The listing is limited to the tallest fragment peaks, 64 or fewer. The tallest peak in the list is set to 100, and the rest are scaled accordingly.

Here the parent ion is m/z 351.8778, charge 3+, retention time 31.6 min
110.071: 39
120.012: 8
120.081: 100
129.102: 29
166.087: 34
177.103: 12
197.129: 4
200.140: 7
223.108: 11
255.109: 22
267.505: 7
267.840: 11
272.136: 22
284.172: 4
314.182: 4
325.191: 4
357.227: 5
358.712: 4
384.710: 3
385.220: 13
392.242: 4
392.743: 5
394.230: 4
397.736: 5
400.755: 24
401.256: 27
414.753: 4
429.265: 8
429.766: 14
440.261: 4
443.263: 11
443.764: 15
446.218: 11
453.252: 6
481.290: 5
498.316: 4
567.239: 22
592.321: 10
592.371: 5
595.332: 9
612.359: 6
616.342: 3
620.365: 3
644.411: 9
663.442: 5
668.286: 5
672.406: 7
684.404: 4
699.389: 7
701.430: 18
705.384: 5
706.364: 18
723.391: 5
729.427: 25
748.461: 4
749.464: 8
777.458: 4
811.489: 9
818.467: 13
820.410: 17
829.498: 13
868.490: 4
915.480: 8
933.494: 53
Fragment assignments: 200.140: b2 +AK | 314.182: b3 +N | 284.172: b5^2+ +PR | 397.736: b7^2+ +IN | 453.252: b8-17^2+
Assignment: AKNPRINQL
Match probability: 0.85
Modifications: none | Monoisotopic mass: 1052.6091 Da | Precursor mass error: +2.4 ppm | Explained intensity: 3% | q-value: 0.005 | Protein: Microtubule-actin cross-linking factor 1, isoforms 6/7 (MACF1, O94854) | Protein positions: 3111-3119 | Protein's organism: Homo sapiens | Residues whose order the peaks leave open: A1-K2, P4-R5, I6-N7, Q8-L9

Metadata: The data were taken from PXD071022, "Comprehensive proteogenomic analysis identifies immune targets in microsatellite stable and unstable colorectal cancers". Organism of origin: Homo sapiens. Sample details: material: primary tumor tissue (colon); clinical group: colorectal adenocarcinoma; extract: HLA class I peptides (W6/32 immunoprecipitation). No protease digestion was performed before the peptides were measured. The measurements were made on Orbitrap Ascend.